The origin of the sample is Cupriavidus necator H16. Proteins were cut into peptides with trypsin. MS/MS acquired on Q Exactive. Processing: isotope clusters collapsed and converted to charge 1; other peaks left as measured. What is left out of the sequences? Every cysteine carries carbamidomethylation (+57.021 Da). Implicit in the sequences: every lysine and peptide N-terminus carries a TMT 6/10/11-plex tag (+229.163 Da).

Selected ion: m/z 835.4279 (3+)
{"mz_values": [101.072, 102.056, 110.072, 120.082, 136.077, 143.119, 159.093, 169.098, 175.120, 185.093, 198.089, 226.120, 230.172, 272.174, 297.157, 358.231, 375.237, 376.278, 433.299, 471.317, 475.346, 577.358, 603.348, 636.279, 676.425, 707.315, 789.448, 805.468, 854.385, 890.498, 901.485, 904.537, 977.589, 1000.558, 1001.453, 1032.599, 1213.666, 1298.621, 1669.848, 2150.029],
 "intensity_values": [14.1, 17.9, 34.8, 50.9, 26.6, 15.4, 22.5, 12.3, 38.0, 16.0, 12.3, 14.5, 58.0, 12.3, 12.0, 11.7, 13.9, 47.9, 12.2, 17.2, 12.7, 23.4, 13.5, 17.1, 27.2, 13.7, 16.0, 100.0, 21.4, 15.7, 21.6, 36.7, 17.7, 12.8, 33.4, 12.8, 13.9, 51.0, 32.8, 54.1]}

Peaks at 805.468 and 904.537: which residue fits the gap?
Delta = 99.069; match: valine (V) (residue mass 99.068).

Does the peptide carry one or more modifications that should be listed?
The answer is no.

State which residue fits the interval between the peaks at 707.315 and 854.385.
The peaks are 147.070 apart, matching phenylalanine (F) with residue mass 147.068.

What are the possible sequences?
FVTVEVQSSPSIFFAGMEGSR, probability 99%

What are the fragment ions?
175.120 y1 | 636.279 y6 | 707.315 y7 | 854.385 y8 | 1001.453 y9 | 1298.621 y12 | 577.358 b3 | 676.425 b4 | 805.468 b5 | 904.537 b6 | 1032.599 b7 | 185.093 int(SP) | 101.072 imm Q | 102.056 imm E | 120.082 imm F | 230.172 cleaved tag

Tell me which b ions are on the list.
b3, b4, b5, b6 and b7.

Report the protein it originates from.
Phosphoribosylformylglycinamidine synthase (purL, Q0KBH8), residues 1222 to 1242.